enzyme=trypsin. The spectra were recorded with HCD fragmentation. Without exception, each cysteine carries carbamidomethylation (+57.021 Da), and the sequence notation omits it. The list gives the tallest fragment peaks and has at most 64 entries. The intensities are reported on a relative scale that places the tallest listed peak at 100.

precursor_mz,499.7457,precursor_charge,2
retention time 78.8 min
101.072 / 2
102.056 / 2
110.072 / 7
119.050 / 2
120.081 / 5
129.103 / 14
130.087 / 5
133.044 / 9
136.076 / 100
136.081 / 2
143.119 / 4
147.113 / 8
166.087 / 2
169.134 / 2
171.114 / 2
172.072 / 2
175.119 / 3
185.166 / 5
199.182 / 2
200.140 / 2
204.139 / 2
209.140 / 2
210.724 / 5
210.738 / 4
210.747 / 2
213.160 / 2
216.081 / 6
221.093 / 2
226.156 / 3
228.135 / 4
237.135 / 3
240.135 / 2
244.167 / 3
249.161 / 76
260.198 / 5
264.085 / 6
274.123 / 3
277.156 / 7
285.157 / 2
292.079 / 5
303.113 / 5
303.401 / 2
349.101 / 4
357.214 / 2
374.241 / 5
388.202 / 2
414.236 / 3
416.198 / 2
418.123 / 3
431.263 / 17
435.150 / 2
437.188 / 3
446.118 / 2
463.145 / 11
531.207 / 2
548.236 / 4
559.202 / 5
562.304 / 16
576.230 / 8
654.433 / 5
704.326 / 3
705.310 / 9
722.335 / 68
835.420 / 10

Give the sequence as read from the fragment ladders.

Taking the precursor at m/z 499.7457 with its charge of 2+, we get a neutral mass of 997.477 Da.

y-ion series, C-terminus onward, starting at 19.018 (water plus a proton):
y1 147.113: +128.095 = K
y2 260.198: +113.085 = L/I
y3 374.241: +114.043 = N
y4 431.263: +57.022 = G
y5 562.304: +131.041 = M
y6 722.335: +160.031 = C(+57.02)
y7 835.420: +113.085 = L/I
From the final y ion to the full peptide (MH+): 163.06 = Y

From the N-terminus, the b series, with one proton (1.007) as its origin:
b2 277.156: +276.149 = possibly L/I + Y (order not shown)
b3 437.188: +160.032 = C(+57.02)

The matched peptide is YICMGNLK, calculated mass 997.473 Da. These steps cannot tell L from I.

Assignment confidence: almost certain
Matched peaks:
136.076  imm. Y
249.161  a2
722.335  y6
431.263  y4
562.304  y5
129.103  y1-H2O
463.145  int CMGN
835.420  y7
705.310  y6-NH3
133.044  imm. C(cam)
147.113  y1
277.156  b2
264.085  int CM-CO
130.087  y1-NH3
292.079  int CM
303.113  int MGN
260.198  y2
374.241  y3
228.135  int NL
349.101  int CMG
437.188  b3
414.236  y4-NH3
274.123  int IC
357.214  y3-NH3
172.072  int GN
200.140  int NL-CO
416.198  int MGNL
285.157  int GNL